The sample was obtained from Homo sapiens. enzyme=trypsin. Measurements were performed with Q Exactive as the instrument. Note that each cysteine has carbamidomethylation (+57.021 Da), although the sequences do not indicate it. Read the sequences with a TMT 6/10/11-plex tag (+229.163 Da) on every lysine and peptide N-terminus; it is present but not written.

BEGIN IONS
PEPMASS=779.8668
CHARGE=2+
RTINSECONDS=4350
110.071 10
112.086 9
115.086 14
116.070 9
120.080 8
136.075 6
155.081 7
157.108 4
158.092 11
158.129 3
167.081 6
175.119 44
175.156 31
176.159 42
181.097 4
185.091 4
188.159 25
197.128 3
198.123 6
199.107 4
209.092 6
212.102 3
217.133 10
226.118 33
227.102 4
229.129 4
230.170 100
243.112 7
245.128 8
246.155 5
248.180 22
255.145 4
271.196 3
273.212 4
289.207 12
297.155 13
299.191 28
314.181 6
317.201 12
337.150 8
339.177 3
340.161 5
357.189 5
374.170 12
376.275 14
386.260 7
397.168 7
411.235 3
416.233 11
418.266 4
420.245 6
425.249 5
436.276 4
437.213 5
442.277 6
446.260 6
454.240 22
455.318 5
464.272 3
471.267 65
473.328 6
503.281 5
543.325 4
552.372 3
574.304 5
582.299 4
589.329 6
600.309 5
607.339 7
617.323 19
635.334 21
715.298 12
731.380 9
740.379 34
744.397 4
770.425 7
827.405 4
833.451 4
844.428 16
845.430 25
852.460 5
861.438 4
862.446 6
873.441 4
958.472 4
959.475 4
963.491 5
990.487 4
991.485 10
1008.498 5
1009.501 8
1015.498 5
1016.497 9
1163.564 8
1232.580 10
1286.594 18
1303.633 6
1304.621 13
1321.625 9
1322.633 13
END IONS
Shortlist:
1) S[Phospho]FGNPFEPQAR: 99%
Precursor error: +0.7 ppm
Bonds covered: 8 of 10
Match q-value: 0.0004
Identified fragments: 230.170: intact tag; 471.267: y4; 175.119: y1; 454.240: y4-17; 617.323: b4-98; 844.428: y7; 297.155: int(PQA); 374.170: int(PFE); 715.298: b4; 158.092: y1-17; 112.086: R-17 immonium; 120.080: F immonium; 397.168: b1; 446.260: b2-98; 503.281: b3-98; 1015.498: y9; 600.309: y5; 246.155: y2; 357.189: y3-17; 827.405: y7-17; 157.108: y1-18; 959.475: y8 M+1; 229.129: y2-17; 990.487: b7-98; 582.299: y5-18; 861.438: b6-98; 958.472: y8